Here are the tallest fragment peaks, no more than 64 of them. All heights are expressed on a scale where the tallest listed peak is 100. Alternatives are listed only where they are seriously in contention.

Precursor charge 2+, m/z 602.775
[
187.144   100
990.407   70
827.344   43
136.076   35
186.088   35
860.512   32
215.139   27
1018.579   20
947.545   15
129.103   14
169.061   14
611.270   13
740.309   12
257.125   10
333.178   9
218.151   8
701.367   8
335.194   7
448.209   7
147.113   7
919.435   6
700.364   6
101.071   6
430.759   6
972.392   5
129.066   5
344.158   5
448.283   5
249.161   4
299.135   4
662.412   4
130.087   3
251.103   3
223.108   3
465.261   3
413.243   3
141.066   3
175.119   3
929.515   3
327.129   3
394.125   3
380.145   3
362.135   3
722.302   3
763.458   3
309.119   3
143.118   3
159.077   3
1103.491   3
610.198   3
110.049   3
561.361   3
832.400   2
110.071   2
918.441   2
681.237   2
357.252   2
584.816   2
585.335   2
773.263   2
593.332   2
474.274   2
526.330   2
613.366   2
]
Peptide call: TLYSEYDDAK
Reliability: 0.99
Other contenders: none in contention
PTMs: none
Explained intensity: 60%
Bond coverage: 9 of 9
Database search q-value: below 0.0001
Organism: Methanococcus maripaludis
Neutral mass: 1203.535 Da
Order not fixed by the main ion series: none
Labelled peaks:
| m/z | ion |
|---|---|
| 129.103 | y1-H2O |
| 130.087 | y1-NH3 |
| 136.076 | imm. Y |
| 147.113 | y1 |
| 187.144 | a2 |
| 215.139 | b2 |
| 218.151 | y2 |
| 223.108 | int(YS-CO) |
| 251.103 | int(YS) |
| 333.178 | y3 |
| 362.135 | int(YSE-H2O) |
| 380.145 | int(YSE) |
| 394.125 | int(YDD) |
| 448.209 | y4 |
| 611.270 | y5 |
| 722.302 | y6-H2O |
| 740.309 | y6 |
| 827.344 | y7 |
| 972.392 | y8-H2O |
| 990.407 | y8 |
| 1103.491 | y9 |
Likely also present: GQASPTTLISTK, charge 2, m/z 602.33; its peaks: b2 186.088, b3 257.125, y3 335.194, b4 344.158, y5 561.361, y6 662.412, y7 763.458, y8 860.512, y9 947.545, y10 1018.579

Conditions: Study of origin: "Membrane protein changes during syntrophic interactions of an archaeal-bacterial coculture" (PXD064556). The study's record names Nitratidesulfovibrio vulgaris str. Hildenborough and Methanococcus maripaludis S2. The sample: treatment: monoculture; material: whole cells; medium: CCMA medium, anaerobic, 37 °C; time: stationary phase. Peptides were produced with trypsin as the protease. Spectra from Orbitrap Exploris 480, fragmentation method HCD.